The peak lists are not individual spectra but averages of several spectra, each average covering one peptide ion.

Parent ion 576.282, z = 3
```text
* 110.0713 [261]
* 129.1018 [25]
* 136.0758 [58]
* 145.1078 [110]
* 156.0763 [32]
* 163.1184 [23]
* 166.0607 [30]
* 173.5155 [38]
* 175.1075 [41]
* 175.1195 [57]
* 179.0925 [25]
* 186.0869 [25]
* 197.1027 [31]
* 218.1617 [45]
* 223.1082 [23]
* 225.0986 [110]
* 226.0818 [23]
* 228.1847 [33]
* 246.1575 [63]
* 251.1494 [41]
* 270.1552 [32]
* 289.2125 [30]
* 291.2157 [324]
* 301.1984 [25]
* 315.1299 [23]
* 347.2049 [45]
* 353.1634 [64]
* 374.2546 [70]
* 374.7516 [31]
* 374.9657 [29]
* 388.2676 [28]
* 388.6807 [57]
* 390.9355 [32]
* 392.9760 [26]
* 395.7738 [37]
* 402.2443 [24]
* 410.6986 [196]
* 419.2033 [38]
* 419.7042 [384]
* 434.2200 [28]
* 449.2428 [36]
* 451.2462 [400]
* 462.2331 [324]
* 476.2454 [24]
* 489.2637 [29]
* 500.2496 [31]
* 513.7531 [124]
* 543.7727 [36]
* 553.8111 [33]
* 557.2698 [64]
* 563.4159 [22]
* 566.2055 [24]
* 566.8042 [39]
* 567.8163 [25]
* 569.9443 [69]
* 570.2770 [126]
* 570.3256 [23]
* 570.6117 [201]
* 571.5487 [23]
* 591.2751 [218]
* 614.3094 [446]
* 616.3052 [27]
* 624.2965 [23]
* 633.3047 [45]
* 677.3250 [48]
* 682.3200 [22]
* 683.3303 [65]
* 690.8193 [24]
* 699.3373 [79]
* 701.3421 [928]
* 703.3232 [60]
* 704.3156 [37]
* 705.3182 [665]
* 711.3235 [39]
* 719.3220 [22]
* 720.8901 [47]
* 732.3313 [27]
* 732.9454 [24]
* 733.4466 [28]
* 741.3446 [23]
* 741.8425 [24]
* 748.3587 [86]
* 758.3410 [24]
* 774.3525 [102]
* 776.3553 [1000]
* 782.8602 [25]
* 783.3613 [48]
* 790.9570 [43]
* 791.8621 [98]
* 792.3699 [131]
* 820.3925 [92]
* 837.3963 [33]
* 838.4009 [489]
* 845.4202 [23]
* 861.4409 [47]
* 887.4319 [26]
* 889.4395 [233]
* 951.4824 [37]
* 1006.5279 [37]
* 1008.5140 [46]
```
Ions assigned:
m/z 110.0713: imm H
m/z 136.0758: imm Y
m/z 145.1078: whole tag
m/z 186.0869: internal NA
m/z 197.1027: internal HS-CO
m/z 218.1617: a1
m/z 225.0986: internal HS
m/z 246.1575: b1
m/z 251.1494: internal IH
m/z 291.2157: y1
m/z 315.1299: internal ENA
m/z 347.2049: b2
m/z 410.6986: y5-H2O^2
m/z 419.7042: y5^2
m/z 451.2462: y2
m/z 462.2331: b3
m/z 476.2454: y6^2
m/z 513.7531: b8^2
m/z 557.2698: b9^2
m/z 570.2770: precursor-H2O^3
m/z 570.6117: precursor-NH3^3
m/z 591.2751: b4
m/z 614.3094: y3
m/z 624.2965: y9-H2O^2
m/z 633.3047: y9^2
m/z 677.3250: a5
m/z 683.3303: y4-H2O
m/z 690.8193: y10^2
m/z 701.3421: y4
m/z 705.3182: b5
m/z 741.3446: y11^2
m/z 741.8425: y11^2 M+1
m/z 748.3587: a6
m/z 758.3410: b6-H2O
m/z 776.3553: b6
m/z 820.3925: y5-H2O
m/z 838.4009: y5
m/z 861.4409: a7
m/z 889.4395: b7
m/z 951.4824: y6
Candidate sequences:
1. (+144.10)-TTDENAIHSYC(+57.02)K(+144.10), 99%
PTMs: an iTRAQ 4-plex tag on the N-terminus, carbamidomethylation on C11 and an iTRAQ 4-plex tag on K12 | Calculated monoisotopic mass: 1725.8236 Da | Matched intensity: 76% | Backbone bonds with an ion: 11 of 11 | Source protein: Proline--tRNA ligase (proRS, Q8I5R7) | Position in protein: 549-560 | Protein's organism: Plasmodium falciparum | Order taken from the database: none

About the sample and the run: The sample material stems from Plasmodium falciparum. Fragmentation technique: HCD.